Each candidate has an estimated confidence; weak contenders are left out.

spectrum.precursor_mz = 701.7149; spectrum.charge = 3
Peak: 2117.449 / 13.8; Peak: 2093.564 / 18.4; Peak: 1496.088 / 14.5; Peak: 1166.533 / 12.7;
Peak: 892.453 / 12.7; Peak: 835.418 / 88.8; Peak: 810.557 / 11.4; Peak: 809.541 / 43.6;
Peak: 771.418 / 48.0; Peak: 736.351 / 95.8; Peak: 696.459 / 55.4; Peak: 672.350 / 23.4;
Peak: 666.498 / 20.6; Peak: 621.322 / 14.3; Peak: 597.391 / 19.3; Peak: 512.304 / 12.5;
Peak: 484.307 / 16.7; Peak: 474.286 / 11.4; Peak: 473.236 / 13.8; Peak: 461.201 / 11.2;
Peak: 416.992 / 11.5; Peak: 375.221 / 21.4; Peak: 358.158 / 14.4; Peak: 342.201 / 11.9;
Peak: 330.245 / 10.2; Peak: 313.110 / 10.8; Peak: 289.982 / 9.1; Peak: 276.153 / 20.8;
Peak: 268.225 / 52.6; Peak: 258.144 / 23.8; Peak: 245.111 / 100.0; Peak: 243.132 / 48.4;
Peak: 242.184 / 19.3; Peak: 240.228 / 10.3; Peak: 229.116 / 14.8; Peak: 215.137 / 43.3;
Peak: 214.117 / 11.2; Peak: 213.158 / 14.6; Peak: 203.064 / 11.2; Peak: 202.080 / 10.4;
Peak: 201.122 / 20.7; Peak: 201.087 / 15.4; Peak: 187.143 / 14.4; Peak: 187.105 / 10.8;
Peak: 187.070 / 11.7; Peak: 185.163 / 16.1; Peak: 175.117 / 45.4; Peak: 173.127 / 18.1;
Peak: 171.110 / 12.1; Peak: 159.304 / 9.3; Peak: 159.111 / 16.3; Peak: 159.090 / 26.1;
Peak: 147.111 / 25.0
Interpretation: LKLEIVIEDSQVDM[+15.9949]VVEK (almost certain)
Mods: oxidation on M14; Calculated mass: 2102.1181 Da; Precursor mass error: +2.3 ppm; Bond coverage: 12 of 17; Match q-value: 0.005
Assignments:
147.111  y1
242.184  b2
258.144  y2-H2O
276.153  y2
342.201  internal-EIV
358.158  internal-IED
375.221  y3
461.201  internal-VDM[+15.9949]V
473.236  y8-H2O++
474.286  y4
484.307  b4
597.391  b5
621.322  y5
672.350  y6-CH4SO
696.459  b6
736.351  y6
771.418  y7-CH4SO
809.541  b7
835.418  y7

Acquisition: Sample organism: Phormidium sp. OSCR. Stable isotope probing with 13C-bicarbonate combined with metaproteomics was used to follow carbon transfer from the cyanobacterium Candidatus Phormidium alkaliphilum to heterotrophic members of an alkaliphilic soda-lake consortium. Cultures from a stirred photobioreactor received 2% 13C bicarbonate under a 16:8 h light:dark cycle. Samples were taken initially and at the end of each day and night over two days. Sample details: material: cell pellet; treatment: 13C-bicarbonate (2% 13C); setting: stirred photobioreactor, 16:8 h light:dark. Digested with trypsin. Instrument = Q Exactive; fragmentation = HCD.